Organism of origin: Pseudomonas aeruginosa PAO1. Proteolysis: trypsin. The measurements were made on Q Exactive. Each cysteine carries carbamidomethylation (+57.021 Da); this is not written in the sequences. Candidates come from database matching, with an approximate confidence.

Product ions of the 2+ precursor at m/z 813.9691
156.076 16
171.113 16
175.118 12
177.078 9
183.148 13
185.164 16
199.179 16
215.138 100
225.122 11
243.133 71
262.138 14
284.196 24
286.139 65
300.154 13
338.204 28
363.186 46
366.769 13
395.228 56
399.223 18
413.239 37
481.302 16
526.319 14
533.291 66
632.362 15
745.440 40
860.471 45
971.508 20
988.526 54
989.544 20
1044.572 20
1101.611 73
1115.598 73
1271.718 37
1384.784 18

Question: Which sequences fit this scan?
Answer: ELLGLLQDIVGLTDK (99%)

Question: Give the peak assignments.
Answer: int. LG (171.11), a(2)+ (215.14), b(2)-H2O+ (225.12), b(2)+ (243.13), y(2)+ (262.14), int. LLG (284.20), b(3)-H2O+ (338.20), y(3)+ (363.19), b(4)-H2O+ (395.23), b(4)+ (413.24), b(5)+ (526.32), y(5)+ (533.29), y(6)+ (632.36), y(7)+ (745.44), y(8)+ (860.47), y(9)-NH3+ (971.51), y(9)+ (988.53), y(10)+ (1101.61), y(12)+ (1271.72), y(13)+ (1384.78)

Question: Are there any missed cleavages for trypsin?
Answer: None.

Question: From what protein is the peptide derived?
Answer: Alkyl hydroperoxide reductase subunit F (ahpF, Q9I6Z2), residues 35 to 49.

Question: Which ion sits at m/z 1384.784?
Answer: The ion y(13)+ accounts for m/z 1384.784: the last 13 residues (LGLLQDIVGLTDK), charge 1+.

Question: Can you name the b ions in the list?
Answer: b2, b4 and b5.